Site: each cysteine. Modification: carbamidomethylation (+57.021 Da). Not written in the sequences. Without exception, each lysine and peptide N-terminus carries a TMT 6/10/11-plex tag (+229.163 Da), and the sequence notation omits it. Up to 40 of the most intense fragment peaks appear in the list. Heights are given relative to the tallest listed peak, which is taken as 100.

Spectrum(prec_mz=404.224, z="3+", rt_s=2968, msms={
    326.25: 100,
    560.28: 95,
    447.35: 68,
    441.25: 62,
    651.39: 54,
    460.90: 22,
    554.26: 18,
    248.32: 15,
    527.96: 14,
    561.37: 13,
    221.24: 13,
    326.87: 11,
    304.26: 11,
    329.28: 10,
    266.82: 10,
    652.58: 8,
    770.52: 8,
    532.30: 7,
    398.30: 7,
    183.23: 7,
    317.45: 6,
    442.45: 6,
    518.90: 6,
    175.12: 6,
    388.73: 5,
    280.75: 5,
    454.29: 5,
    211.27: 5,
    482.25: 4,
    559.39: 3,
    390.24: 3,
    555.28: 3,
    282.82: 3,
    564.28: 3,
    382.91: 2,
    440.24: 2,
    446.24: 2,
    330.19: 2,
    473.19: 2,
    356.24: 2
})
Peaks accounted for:
ion	m/z
y(1)	175.12
y(2)	304.26
y(3)	441.25
y(3)^2+	221.24
y(4)	554.26
y(5)	651.39
y(5)^2+	326.25
y(6)^2+	382.91
b(1)	390.24
b(2)	447.35
b(3)	560.28
b(4)^2+	329.28
b(5)	770.52
b(6)^2+	454.29
b(7)^2+	518.90
a(3)	532.30
y(4) 13C	555.28
b(3) 13C	561.37
y(5) 13C	652.58
Ranked matches:
  CGLPLHER	high
PTMs: only the fixed ones
Elemental formula: C49[13C]4H88N15[15N]O14S
Calculated monoisotopic mass: 1209.6491 Da
Explained intensity: 78%
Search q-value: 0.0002
From protein: Highly reducing polyketide synthase sdnO (PAPYR_8743, A0ABQ8UFG9)
Protein positions: 483-490
Measured neutral mass: 1209.650 Da
Stretches of unproven order: none

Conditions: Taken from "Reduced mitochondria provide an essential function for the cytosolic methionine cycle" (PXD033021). Sample source (organism): Paratrimastix pyriformis. The peptides result from digestion with trypsin. Instrument: Orbitrap Fusion, CID. Low-resolution MS/MS; allow 0.5 m/z on fragment masses.